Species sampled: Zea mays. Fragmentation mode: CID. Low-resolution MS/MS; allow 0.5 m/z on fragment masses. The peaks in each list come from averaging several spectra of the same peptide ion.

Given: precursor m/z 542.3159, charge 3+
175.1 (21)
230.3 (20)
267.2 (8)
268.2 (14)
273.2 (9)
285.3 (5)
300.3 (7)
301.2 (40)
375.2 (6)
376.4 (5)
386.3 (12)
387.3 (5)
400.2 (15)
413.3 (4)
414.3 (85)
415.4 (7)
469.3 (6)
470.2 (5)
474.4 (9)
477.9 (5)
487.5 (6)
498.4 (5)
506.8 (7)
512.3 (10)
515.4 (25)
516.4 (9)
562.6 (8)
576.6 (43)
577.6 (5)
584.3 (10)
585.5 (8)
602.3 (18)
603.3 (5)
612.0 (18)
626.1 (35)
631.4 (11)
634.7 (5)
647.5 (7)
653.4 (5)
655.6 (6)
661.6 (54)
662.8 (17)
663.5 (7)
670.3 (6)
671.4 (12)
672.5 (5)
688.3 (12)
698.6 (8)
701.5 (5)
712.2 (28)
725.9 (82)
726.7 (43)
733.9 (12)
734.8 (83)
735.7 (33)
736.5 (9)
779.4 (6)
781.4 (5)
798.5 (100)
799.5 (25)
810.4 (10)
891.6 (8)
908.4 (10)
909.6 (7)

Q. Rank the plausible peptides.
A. (+229.16)-AIEQRPVQVAER
Certainty: 99%

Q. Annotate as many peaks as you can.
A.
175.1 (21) [y1]
230.3 (20) [unknown]
267.2 (8) [unknown]
268.2 (14) [unknown]
273.2 (9) [a1]
285.3 (5) [unknown]
300.3 (7) [unknown]
301.2 (40) [b1]
375.2 (6) [y3]
376.4 (5) [unknown]
386.3 (12) [a2]
387.3 (5) [unknown]
400.2 (15) [y7²⁺]
413.3 (4) [unknown]
414.3 (85) [b2]
415.4 (7) [b2+i]
469.3 (6) [unknown]
470.2 (5) [unknown]
474.4 (9) [y4]
477.9 (5) [y8²⁺]
487.5 (6) [unknown]
498.4 (5) [unknown]
506.8 (7) [unknown]
512.3 (10) [b7²⁺]
515.4 (25) [a3]
516.4 (9) [unknown]
562.6 (8) [unknown]
576.6 (43) [b8²⁺]
577.6 (5) [unknown]
584.3 (10) [y5-H2O]
585.5 (8) [unknown]
602.3 (18) [y5]
603.3 (5) [y5+i]
612.0 (18) [unknown]
626.1 (35) [b9²⁺]
631.4 (11) [unknown]
634.7 (5) [unknown]
647.5 (7) [unknown]
653.4 (5) [b4-H2O]
655.6 (6) [unknown]
661.6 (54) [b10²⁺]
662.8 (17) [y11²⁺]
663.5 (7) [unknown]
670.3 (6) [unknown]
671.4 (12) [b4]
672.5 (5) [b4+i]
688.3 (12) [unknown]
698.6 (8) [unknown]
701.5 (5) [y6]
712.2 (28) [unknown]
725.9 (82) [b11²⁺]
726.7 (43) [unknown]
733.9 (12) [unknown]
734.8 (83) [unknown]
735.7 (33) [unknown]
736.5 (9) [unknown]
779.4 (6) [unknown]
781.4 (5) [y7-NH3]
798.5 (100) [y7]
799.5 (25) [y7+i]
810.4 (10) [b5-NH3]
891.6 (8) [unknown]
908.4 (10) [unknown]
909.6 (7) [unknown]

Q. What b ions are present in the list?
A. b1, b2, b4, b7, b8, b9, b10 and b11.

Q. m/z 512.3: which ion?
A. At m/z 512.3 the ion is b7²⁺, which denotes the first 7 residues (AIEQRPV), charge 2+.